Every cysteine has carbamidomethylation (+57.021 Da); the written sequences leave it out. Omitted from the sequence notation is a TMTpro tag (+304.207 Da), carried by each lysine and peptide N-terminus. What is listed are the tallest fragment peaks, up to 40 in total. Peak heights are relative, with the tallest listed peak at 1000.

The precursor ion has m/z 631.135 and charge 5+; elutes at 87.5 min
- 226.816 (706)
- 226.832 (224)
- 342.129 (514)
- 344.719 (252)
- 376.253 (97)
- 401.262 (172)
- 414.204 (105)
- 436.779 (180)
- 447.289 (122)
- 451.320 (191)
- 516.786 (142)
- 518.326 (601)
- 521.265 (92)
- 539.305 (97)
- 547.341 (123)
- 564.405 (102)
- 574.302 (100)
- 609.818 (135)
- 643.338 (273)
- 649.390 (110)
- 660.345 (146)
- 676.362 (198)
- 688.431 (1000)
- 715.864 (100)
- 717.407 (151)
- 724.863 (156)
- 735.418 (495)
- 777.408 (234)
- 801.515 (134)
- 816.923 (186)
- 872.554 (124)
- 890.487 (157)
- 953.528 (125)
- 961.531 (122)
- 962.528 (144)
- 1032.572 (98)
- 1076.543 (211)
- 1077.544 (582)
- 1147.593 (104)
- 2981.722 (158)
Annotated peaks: 376.25: b1; 447.29: b2; 516.79: y9++; 518.33: b3; 521.27: y14+++; 539.31: y4; 574.30: y10++; 609.82: y11++; 660.35: y12++; 676.36: y5; 688.43: b5; 715.86: y13-H2O++; 724.86: y13++; 777.41: y6; 801.52: b6; 816.92: y15++; 872.55: b7; 890.49: y7; 961.53: y8; 962.53: y8 13C; 1032.57: y9; 1147.59: y10
Top candidate: AAAIGIAMGSGTDVALETADAALTHNHLR (very strong, 99%)
Modified residues: only the fixed ones | Formula: C128[13C]7H224N38[15N]2O44S | Matched intensity: 48% | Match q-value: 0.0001 | Order not fixed by the main ion series: I4-G5, M8-V14, N26-R29

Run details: Peptides were generated by digestion with trypsin. The experiment used Orbitrap Fusion Lumos as its mass spectrometer.